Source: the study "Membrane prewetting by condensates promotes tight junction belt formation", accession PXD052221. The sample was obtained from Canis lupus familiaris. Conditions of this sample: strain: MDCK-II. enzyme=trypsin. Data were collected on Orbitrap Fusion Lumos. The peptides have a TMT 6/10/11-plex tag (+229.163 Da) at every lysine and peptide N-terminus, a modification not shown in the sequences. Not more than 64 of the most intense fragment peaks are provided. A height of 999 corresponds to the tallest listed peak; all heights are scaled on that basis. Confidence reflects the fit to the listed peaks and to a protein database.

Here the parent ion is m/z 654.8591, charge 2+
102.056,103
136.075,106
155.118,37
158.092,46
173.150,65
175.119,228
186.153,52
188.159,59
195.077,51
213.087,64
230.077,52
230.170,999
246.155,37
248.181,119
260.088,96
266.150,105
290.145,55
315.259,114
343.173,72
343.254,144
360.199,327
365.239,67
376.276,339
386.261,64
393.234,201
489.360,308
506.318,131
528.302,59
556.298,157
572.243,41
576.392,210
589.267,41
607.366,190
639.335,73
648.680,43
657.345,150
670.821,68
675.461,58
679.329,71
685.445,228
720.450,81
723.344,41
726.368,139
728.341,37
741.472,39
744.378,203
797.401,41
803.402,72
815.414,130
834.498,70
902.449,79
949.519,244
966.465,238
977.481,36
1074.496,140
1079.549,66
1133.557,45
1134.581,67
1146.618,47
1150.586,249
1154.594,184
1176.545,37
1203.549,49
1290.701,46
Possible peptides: {"LYTLNDNAR": 0.99}
Elemental formula: C54[13C]4H94N15[15N]O18
Theoretical neutral mass: 1307.7037 Da
Error: -0.0 ppm
Matched intensity: 41%
Backbone bonds with an ion: 8 of 8
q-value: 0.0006
Peptide ends: one end was not made by the enzyme
Fragment assignments:
y(1) +R 175.12
y(2) +A 246.16
y(3) +N 360.20
y(5) +ND 589.27
y(7) +TL 803.40
y(8) +Y 966.47
b(1) +L 343.25
b(2) +Y 506.32
b(3) +T 607.37
b(4) +L 720.45
b(5) +N 834.50
b(6) +D 949.52
y(1)-NH3 158.09
y(3)-NH3 343.17
y(5)-NH3 572.24
a(1) 315.26
immonium Y 136.08
intact tag 230.17